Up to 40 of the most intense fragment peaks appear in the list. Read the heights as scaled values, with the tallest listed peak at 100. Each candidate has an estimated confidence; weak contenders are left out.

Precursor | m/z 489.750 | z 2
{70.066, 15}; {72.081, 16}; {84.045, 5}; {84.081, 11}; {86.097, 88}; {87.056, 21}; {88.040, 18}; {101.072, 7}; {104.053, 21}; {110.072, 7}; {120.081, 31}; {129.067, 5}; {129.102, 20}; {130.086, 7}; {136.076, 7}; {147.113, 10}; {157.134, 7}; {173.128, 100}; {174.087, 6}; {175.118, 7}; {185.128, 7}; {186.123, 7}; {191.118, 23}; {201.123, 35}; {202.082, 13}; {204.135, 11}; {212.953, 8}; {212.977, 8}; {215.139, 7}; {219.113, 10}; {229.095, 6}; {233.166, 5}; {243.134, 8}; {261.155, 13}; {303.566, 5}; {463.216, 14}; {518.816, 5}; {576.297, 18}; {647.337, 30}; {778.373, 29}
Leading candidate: SIMALSDGGK
Confidence: confident
Also possible: none in contention
Modifications: none
Molecular formula: C40H71N11O15S
Protein match: Calbindin (CALB1, P04467)
Residues: 237-246
Organism: Bos taurus
Ion assignments: 173.128 (a2), 86.097 (Imm-L/I), 201.123 (b2), 647.337 (y7), 778.373 (y8), 104.053 (Imm-M), 129.102 (y1-H2O), 576.297 (y6), 88.040 (Imm-D), 463.216 (y5), 261.155 (y3), 204.135 (y2), 84.081 (Imm-K-NH3), 147.113 (y1), 157.134 (internal AL-CO), 186.123 (y2-H2O), 185.128 (internal AL), 130.086 (y1-NH3)

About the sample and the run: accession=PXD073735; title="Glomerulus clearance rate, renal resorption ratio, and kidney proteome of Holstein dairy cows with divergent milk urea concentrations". Sample: Bos taurus. Proteolytic enzyme: trypsin. Instrument of acquisition: Q Exactive HF.